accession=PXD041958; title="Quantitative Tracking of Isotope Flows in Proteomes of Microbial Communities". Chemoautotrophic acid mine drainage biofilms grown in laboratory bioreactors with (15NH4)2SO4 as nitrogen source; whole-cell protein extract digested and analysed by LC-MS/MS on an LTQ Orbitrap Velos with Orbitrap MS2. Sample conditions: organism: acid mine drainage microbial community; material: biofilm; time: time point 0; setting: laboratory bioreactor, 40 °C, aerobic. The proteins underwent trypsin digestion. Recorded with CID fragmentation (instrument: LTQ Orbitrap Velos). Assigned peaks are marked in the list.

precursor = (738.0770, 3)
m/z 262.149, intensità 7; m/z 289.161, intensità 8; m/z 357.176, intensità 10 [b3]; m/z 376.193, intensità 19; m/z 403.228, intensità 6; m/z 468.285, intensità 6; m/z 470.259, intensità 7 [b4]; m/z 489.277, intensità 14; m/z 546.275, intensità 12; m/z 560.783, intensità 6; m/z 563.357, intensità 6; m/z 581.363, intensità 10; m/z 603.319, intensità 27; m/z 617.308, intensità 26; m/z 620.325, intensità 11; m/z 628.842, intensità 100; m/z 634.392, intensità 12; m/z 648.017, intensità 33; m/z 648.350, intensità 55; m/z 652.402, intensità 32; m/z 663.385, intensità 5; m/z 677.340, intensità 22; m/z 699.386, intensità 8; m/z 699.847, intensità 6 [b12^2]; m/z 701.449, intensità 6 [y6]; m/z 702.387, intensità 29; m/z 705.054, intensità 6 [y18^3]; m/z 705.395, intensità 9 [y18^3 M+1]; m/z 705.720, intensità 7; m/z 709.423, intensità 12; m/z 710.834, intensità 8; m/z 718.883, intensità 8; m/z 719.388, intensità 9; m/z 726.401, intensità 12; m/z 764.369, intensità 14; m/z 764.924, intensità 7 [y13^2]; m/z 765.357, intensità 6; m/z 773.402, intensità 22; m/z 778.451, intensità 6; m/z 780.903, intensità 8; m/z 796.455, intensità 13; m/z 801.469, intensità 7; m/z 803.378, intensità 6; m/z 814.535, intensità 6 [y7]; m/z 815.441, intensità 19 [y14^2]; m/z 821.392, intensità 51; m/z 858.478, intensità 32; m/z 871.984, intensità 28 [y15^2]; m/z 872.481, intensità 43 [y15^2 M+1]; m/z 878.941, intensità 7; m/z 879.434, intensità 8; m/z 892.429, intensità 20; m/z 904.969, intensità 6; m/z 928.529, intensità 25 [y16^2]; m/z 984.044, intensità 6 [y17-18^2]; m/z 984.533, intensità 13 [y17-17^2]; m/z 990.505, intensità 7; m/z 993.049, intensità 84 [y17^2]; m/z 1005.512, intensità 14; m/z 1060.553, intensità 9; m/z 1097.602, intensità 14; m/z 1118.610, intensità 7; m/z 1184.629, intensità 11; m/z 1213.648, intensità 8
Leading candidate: VQEILTARDDQEILEALKK
How sure: 90%
Bonds covered: 8 of 18; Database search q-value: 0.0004; Residues the ladder does not order: A7-E12, L14-K19